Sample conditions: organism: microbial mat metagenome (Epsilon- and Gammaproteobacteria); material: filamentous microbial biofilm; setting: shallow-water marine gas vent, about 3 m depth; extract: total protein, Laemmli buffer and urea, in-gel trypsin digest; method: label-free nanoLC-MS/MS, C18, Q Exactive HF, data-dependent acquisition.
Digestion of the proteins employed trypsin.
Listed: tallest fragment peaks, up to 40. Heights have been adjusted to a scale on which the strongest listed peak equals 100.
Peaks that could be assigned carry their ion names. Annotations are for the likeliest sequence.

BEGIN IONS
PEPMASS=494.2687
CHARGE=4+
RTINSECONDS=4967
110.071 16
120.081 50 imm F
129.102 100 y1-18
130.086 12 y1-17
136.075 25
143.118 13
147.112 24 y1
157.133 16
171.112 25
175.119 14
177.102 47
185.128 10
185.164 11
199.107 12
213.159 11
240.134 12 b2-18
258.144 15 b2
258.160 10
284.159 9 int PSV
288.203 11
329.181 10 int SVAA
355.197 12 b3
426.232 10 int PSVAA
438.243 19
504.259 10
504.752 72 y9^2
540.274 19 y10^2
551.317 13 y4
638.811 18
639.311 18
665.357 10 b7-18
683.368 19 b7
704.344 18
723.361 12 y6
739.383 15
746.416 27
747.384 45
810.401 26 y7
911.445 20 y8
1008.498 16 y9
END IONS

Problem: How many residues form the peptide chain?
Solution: The peptide is 19 residues long.

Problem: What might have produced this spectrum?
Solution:
1. EKPSVAAIVAPTSGN(+0.98)KFEK, probability 0.98

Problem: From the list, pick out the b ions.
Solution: b2, b3 and b7.

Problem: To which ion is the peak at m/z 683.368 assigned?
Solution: The peak at m/z 683.368 is the ion b7, which here means the first 7 residues (EKPSVAA), charge 1+.

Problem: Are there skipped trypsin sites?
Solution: Cleavage did not occur after K16; the total is 1.